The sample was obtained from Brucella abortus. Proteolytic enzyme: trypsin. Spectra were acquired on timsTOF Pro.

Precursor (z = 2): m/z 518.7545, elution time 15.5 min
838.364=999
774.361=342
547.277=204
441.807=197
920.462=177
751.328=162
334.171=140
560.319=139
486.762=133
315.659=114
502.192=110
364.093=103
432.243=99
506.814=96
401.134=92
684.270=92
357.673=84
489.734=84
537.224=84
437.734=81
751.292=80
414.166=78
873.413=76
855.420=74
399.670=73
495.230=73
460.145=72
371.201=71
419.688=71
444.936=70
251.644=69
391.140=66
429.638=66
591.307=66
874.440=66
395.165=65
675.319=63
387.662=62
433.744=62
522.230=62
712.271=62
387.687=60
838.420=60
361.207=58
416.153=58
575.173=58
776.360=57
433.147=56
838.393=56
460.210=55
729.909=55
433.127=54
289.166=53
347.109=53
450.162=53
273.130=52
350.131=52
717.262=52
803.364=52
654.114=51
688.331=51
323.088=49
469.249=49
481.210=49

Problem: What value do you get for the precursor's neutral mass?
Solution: The value is 1035.494 Da, the product of (m/z − 1.00728) and 2.

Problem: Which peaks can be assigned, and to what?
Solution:
| m/z | ion |
|---|---|
| 361.21 | y3 +VDK |
| 432.24 | y4 +A |
| 547.28 | y5 +D |
| 751.33 | y7 +GM(+15.99) |
| 838.36 | y8 +S |
| 419.69 | y8^2+ |
| 774.36 | y8-64 |
| 387.69 | y8-64^2+ |
| 460.21 | y9-18^2+ |

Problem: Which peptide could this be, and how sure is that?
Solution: VVSGM(+15.99)DAVDK - 0.99

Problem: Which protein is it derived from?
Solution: Probable peptidyl-prolyl cis-trans isomerase (ppi, Q57D43), residues 159 to 168.

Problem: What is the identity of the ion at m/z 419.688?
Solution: Identity of m/z 419.688: y8^2+ - the last 8 residues (SGMDAVDK), charge 2+.